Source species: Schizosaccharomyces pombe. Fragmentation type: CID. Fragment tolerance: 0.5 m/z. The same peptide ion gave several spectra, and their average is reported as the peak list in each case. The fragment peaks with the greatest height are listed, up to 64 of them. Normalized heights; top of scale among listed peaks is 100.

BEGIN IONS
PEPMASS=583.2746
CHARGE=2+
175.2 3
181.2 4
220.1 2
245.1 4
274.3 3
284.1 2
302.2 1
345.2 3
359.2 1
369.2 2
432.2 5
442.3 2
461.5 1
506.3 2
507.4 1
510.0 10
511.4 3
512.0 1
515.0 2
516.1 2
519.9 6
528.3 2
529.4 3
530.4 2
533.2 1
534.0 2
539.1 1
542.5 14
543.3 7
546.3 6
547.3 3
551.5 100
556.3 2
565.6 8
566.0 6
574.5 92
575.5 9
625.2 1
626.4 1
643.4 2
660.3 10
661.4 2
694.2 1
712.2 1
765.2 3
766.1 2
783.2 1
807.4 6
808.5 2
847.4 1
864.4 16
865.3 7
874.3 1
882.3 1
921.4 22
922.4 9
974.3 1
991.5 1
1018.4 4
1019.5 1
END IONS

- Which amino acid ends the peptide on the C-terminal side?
  R = arginine.

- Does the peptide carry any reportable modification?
  Yes, modified as follows: oxidation on M1.

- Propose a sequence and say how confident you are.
  M(+15.99)PGGFNNSAVR
Match probability: 99%

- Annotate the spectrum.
  574.5 -> prec-18^2; 921.4 -> y9; 864.4 -> y8; 660.3 -> y6; 510.0 -> y10^2; 922.4 -> y9 iso1; 865.3 -> y8 iso1; 546.3 -> y5; 807.4 -> y7; 432.2 -> y4; 245.1 -> b2; 1018.4 -> y10; 345.2 -> y3; 274.3 -> y2; 175.2 -> y1; 661.4 -> y6 iso1; 506.3 -> b5; 284.1 -> b3-18; 808.5 -> y7 iso1; 1019.5 -> y10 iso1

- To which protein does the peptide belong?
  Fatty acid synthase subunit alpha (fas2, Q10289), residues 237 to 247.